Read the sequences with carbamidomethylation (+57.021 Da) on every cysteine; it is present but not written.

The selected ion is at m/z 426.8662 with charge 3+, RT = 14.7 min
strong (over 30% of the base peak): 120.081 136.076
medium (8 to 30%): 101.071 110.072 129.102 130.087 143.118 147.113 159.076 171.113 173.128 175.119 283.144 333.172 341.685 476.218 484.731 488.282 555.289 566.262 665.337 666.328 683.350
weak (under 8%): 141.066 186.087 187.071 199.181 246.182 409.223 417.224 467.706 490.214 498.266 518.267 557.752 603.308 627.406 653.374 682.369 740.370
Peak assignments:
mz,ion
147.113,y1
246.182,y2
488.282,y4
603.308,y5
740.370,y6
484.731,y8(2+)
566.262,y9(2+)
129.102,y1-H2O
130.087,y1-NH3
476.218,y8-NH3(2+)
557.752,y9-NH3(2+)
283.144,a2
101.071,imm. Q
110.072,imm. H
120.081,imm. F
136.076,imm. Y
Proposed peptide: FYNNHDNQVK, very high
Mods: none
Error: -1.7 ppm
Explained intensity: 57%
Neutral mass: 1277.577 Da
Order taken from the database: N7-Q8

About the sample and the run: enzyme=trypsin.